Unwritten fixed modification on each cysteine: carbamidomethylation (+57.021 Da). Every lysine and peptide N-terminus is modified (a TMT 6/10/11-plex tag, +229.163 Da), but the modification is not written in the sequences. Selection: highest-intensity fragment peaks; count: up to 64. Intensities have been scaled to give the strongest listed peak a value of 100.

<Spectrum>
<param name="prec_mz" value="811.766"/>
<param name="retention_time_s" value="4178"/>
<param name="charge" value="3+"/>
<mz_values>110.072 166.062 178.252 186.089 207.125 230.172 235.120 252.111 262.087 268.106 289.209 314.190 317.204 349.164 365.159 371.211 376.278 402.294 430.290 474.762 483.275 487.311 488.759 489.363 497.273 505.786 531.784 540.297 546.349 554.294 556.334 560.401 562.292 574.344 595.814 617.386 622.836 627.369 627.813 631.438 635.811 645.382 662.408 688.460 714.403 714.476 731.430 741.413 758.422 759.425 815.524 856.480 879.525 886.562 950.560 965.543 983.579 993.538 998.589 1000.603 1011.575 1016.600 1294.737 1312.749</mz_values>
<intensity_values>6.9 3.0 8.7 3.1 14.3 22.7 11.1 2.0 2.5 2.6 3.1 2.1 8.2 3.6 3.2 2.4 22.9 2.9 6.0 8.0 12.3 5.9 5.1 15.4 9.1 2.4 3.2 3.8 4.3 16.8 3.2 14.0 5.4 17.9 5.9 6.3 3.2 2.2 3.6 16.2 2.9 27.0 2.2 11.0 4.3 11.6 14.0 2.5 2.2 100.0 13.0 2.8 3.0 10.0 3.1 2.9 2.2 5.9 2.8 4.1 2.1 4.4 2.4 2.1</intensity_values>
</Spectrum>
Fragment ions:
110.072: H immonium
186.089: AN internal
207.125: PH-CO internal
230.172: whole tag
235.120: PH internal
252.111: HN internal
289.209: a1
317.204: b1
349.164: NPH internal
376.278: y1
402.294: a2
430.290: b2
487.311: b3
488.759: b8-NH3++
489.363: y2
497.273: b8++
546.349: a4
554.294: b9++
556.334: b4-H2O
560.401: y3
574.344: b4
617.386: a5
627.369: b5-H2O
631.438: y4
635.811: b10++
645.382: b5
714.476: y5-CH4SO
731.430: a6
741.413: b6-H2O
759.425: b6
815.524: y6-CH4SO
856.480: b7
879.525: y6
886.562: y7-CH4SO
950.560: y7
965.543: a8
993.538: b8
1000.603: y8-CH4SO
Proposed sequence: SLGSANPHNM[+31.9898]VNATM[+15.9949]AALK, 90%
PTMs: dioxidation on M10 and oxidation on M15
Elemental formula: C96[13C]8H175N27[15N]2O33S2
Theoretical neutral mass: 2432.2558 Da
Cleavages seen: 16 of 18
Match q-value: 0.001
Taxon: Desulfitobacterium hafniense

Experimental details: Material from Desulfitobacterium hafniense DCB-2 was analysed. Peptides were produced with trypsin as the protease. Fragmentation was carried out by HCD, with Orbitrap Fusion Lumos as the instrument.